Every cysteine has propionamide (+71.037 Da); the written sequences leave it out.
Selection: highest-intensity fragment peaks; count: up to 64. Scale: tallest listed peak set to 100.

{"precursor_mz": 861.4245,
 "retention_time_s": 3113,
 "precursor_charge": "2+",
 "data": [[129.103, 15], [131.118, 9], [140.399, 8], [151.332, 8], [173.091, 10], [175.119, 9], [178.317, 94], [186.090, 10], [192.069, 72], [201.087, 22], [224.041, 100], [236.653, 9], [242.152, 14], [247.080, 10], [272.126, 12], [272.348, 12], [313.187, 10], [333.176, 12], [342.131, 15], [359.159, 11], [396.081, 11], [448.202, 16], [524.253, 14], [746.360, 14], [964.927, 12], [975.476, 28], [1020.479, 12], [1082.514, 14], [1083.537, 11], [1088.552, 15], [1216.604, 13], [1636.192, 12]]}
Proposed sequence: AEASFQITQGGIADAKD [confident, 99%]
Theoretical neutral mass: 1720.8268 Da
Precursor error: +4.4 ppm
Matched intensity: 24%
Bonds covered: 9 of 16
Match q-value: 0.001
Observed mass: 1720.834 Da
Specificity: one end was not made by the enzyme
Residues the ladder does not order: A1-E2, T8-Q9, G10-A13, A15-D17
Fragment ions: a2 (173.091); b2 (201.087); b3 (272.126); y3 (333.176); b4 (359.159); y4 (448.202); y8 (746.360); y10 (975.476); y11 (1088.552); y12 (1216.604)

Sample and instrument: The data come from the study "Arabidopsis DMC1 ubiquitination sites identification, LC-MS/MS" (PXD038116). Experimental condition: organism: Arabidopsis thaliana; material: recombinant DMC1 protein purified from Escherichia coli; treatment: in vitro ubiquitination assay. Protease used: trypsin. Spectra from Orbitrap Fusion Lumos.